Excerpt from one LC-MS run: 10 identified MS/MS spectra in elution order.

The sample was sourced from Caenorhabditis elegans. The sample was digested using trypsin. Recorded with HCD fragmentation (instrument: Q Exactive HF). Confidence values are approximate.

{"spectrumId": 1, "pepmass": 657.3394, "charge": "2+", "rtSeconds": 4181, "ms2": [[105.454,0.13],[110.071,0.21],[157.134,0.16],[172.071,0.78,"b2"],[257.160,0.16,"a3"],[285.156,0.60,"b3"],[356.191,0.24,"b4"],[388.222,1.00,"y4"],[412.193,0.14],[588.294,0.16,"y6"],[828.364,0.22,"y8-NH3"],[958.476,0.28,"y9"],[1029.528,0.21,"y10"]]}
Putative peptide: GNIAIQEAEPSGK - 90%
Calculated monoisotopic mass: 1312.6623 Da | Residues whose order the peaks leave open: G1-N2, I5-E7, A8-E9, P10-K13

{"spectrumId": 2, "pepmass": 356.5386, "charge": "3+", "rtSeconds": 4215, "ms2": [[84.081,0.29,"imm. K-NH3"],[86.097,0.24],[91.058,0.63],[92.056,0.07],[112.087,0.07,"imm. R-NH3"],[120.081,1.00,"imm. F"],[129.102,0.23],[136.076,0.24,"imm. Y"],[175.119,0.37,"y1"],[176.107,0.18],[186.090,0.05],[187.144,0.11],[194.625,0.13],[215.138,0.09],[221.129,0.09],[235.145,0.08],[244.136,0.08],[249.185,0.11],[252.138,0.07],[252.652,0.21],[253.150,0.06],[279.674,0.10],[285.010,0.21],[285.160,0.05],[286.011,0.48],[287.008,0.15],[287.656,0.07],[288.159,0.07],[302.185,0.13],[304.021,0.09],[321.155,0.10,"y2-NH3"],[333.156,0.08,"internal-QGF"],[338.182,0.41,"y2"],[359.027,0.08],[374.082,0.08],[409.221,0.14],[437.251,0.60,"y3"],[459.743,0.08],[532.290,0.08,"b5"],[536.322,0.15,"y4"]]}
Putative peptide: AKQGFVVYR - 99%
Calculated monoisotopic mass: 1066.5924 Da | Residues whose order the peaks leave open: A1-F5

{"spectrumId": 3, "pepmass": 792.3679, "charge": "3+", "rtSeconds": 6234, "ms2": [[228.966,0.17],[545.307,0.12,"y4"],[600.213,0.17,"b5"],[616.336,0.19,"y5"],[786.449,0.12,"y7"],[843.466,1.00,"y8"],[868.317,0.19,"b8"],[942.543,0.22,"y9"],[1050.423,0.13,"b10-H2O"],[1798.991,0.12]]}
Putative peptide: MSHEDPGNISYSDVGGLAEQIR - 90%
Calculated monoisotopic mass: 2374.0859 Da | Residues whose order the peaks leave open: M1-D5, P6-N8, I9-D13, G16-L17, E19-R22

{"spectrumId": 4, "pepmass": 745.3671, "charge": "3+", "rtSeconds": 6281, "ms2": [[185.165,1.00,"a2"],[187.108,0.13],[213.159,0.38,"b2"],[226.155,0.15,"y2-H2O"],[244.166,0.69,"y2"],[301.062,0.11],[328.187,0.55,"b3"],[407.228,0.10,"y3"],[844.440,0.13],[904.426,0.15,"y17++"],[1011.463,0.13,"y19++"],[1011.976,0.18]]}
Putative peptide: VLDVGC(+57.02)GGGFHSSLLAEQYPK - 90%
Calculated monoisotopic mass: 2233.0838 Da | Residues whose order the peaks leave open: V1-L2, G5-Q18, P20-K21

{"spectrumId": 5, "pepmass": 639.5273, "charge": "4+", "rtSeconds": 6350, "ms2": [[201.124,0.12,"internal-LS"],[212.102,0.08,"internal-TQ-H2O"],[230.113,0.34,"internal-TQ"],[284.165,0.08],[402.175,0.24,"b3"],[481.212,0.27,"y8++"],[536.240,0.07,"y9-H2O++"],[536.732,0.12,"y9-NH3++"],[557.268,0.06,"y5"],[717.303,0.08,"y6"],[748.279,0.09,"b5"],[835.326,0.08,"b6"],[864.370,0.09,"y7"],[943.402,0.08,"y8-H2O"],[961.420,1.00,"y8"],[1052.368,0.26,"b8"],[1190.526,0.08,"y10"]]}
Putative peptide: TYHWC(+57.02)SC(+57.02)GLSITQPFC(+57.02)DGTHK - 90%
Calculated monoisotopic mass: 2554.0828 Da | Residues whose order the peaks leave open: T1-H3, W4-C5, C7-G8, L9-I11, T12-Q13, D17-K21

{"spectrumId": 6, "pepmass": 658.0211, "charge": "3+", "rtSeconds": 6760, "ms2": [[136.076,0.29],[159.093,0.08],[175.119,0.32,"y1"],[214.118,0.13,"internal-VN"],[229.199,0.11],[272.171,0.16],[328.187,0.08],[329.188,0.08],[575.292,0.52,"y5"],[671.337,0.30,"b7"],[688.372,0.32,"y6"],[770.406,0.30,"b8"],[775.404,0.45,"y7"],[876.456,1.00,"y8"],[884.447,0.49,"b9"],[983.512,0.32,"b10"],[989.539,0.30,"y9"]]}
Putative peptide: AGEKDAVVNVITSISNAQR - 99%
Calculated monoisotopic mass: 1971.0385 Da | Residues whose order the peaks leave open: A1-V7, S15-Q18

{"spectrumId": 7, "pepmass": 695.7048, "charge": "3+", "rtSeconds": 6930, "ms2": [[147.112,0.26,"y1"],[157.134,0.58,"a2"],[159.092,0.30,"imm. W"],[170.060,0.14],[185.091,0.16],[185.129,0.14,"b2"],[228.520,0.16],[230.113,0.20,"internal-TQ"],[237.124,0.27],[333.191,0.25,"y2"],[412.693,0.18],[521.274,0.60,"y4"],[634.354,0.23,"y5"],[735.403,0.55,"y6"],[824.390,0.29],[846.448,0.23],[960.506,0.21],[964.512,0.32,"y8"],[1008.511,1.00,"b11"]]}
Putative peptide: AILGTHGTAADLTQTISTWK - 90%
Calculated monoisotopic mass: 2084.0902 Da | Residues whose order the peaks leave open: A1-I2, L3-D11, T13-Q14, S17-T18

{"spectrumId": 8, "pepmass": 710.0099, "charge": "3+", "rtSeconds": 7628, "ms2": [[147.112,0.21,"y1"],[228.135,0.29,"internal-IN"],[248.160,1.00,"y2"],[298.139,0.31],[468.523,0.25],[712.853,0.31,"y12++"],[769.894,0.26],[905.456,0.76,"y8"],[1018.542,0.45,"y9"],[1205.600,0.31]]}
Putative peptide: SGMDTVINYELGEVEKDTK - 90%
Calculated monoisotopic mass: 2127.0042 Da | Residues whose order the peaks leave open: S1-I7, N8-E10, G12-D17

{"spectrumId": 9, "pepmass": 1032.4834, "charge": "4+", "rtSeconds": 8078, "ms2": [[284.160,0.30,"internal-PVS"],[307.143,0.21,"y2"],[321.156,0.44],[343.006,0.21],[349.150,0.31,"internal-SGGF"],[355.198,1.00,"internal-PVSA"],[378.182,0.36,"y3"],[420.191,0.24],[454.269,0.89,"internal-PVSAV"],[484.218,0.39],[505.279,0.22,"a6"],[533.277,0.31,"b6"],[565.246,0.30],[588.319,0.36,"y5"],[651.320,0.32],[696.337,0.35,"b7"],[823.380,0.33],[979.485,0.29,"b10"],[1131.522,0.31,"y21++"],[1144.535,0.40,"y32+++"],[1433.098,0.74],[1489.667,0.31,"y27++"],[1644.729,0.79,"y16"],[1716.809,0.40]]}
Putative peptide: ALSGGFYPVSAVLC(+57.02)DDNVMMNIKPGEHGSTYGGNPLAC(+57.02)K - 90%
Calculated monoisotopic mass: 4125.9057 Da | Residues whose order the peaks leave open: A1-F6, P8-S10, A11-V12, L13-V18, M19-K23, P24-N34, P35-L36, C38-K39

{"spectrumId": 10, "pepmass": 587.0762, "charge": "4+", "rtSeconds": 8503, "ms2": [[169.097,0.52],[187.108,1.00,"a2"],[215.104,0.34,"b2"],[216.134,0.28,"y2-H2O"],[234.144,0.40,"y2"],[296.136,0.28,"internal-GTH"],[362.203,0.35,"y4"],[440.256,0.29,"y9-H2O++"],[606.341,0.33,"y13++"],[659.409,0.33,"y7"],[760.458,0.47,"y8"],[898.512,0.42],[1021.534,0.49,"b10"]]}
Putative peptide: VDLGTHIDGLIATAAHTVVVGASK - 90%
Calculated monoisotopic mass: 2344.2751 Da | Residues whose order the peaks leave open: V1-D2, L3-L10, A12-H16, G21-A22, S23-K24